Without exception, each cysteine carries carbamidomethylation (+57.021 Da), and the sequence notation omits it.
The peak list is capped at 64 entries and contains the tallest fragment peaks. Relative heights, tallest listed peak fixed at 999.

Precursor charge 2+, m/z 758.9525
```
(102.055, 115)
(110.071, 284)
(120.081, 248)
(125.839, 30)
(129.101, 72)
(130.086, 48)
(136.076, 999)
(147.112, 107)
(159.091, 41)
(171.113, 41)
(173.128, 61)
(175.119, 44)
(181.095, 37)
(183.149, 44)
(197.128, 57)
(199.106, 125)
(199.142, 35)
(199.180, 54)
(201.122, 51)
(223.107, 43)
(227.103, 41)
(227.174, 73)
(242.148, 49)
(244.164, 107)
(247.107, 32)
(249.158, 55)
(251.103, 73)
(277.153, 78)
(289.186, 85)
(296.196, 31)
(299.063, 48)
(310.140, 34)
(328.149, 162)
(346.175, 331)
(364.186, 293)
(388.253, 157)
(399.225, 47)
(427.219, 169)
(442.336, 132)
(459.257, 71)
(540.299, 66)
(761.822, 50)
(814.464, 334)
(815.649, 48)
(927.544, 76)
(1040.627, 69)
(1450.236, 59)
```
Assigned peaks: Imm-E = 102.06, y1-18 = 129.10, y1-17 = 130.09, Imm-Y = 136.08, y1 = 147.11, VA internal = 171.11, a2 = 173.13, PT-18 internal = 181.10, PT internal = 199.11, VV internal = 199.14, LL-28 internal = 199.18, b2 = 201.12, SY-28 internal = 223.11, LL internal = 227.17, VAA internal = 242.15, YL-28 internal = 249.16, SY internal = 251.10, YL internal = 277.15, y3 = 289.19, PTE-18 internal = 310.14, PTE internal = 328.15, b3-18 = 346.18, b3 = 364.19, y4 = 388.25, y8-17^2+ = 399.23, PTEV internal = 427.22, b4-18 = 459.26, y8 = 814.46, y9 = 927.54, y10 = 1040.63
Candidates:
* LSYLLLPTEVVAAK 0.99
PTMs: none
Theoretical neutral mass: 1515.8912 Da
Error: -0.5 ppm
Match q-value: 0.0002
From protein: Uncharacterized protein (HMPREF9195_00641, A0AA87NT20)
Protein positions: 161-174
Precursor neutral mass: 1515.890 Da
Residues whose order the peaks leave open: L1-S2, P7-V10

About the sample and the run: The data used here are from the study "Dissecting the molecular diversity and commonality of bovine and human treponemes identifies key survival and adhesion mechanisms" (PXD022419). Sample details: material: cell pellet. Proteins were subjected to digestion with trypsin. The experiment used Q Exactive as its mass spectrometer.